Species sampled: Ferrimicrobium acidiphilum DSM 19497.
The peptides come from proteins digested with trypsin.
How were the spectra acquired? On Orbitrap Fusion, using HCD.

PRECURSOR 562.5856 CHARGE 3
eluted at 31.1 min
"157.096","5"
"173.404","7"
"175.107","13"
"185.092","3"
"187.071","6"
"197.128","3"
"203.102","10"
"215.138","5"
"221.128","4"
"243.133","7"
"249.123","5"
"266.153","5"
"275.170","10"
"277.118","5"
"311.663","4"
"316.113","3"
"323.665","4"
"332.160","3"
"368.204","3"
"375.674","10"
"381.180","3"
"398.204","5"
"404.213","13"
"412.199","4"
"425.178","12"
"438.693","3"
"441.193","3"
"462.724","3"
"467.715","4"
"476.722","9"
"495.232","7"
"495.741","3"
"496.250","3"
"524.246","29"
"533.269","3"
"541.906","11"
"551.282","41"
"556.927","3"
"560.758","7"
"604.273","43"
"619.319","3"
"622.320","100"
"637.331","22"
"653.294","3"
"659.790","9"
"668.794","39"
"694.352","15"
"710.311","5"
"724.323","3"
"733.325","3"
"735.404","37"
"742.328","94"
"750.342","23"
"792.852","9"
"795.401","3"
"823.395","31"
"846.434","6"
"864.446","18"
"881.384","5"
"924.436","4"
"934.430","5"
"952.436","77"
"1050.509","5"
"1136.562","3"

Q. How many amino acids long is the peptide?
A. Peptide length = 14 residues.

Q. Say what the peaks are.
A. [(266.153, "y4++"), (323.665, "y5++ +D"), (381.180, "y6++ +D"), (438.693, "y7++ +D"), (495.232, "y8++ +L"), (560.758, "y9++ +M"), (604.273, "y10++ +S"), (668.794, "y11++ +E"), (742.328, "y12++ +F"), (792.852, "y13++ +T"), (203.102, "b2 +TT"), (659.790, "y11-H2O++"), (733.325, "y12-H2O++"), (185.092, "b2-H2O"), (332.160, "b3-H2O"), (175.107, "a2")]

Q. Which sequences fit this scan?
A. TTFESMLDDDARER
Reliability: 0.99
Likely interfering peptide: TDHAVLGEEIAFQGAK, charge 3, m/z 562.62; its peaks: y3 275.170, b4 425.178, b5 524.246, b6 637.331, b7 694.352, b8 823.395, b9 952.436, b11 1136.562